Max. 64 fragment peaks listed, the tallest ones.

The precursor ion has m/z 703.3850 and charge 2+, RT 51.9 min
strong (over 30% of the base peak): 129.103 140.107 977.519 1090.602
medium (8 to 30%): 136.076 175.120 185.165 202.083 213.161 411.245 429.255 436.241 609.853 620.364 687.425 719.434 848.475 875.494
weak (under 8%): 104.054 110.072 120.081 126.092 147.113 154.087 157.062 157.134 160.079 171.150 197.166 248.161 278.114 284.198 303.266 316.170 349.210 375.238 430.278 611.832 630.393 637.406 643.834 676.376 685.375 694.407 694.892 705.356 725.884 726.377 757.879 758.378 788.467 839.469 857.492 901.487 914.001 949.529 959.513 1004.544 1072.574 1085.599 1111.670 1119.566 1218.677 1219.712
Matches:
#1 MK(prop)IEEVK(prop)STTK | fair
Measured neutral mass: 1404.755 Da
Interpreted peaks:
| m/z | ion |
|---|---|
| 104.054 | imm(M) |
| 129.103 | y1-H2O |
| 147.113 | y1 |
| 248.161 | y2 |
| 316.170 | b2 |
| 349.210 | y3 |
| 411.245 | b3-H2O |
| 429.255 | b3 |
| 436.241 | y4 |
| 620.364 | y5 |
| 719.434 | y6 |
| 848.475 | y7 |
| 959.513 | y8-H2O |
| 977.519 | y8 |
| 1090.602 | y9 |

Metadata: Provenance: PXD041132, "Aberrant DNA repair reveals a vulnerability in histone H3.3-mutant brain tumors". Biological source: Homo sapiens. The sample: strain: U2OS; material: cells (histone gel bands from total extract). The protease used was trypsin. Tandem mass spectra were obtained on Q Exactive HF by means of HCD fragmentation.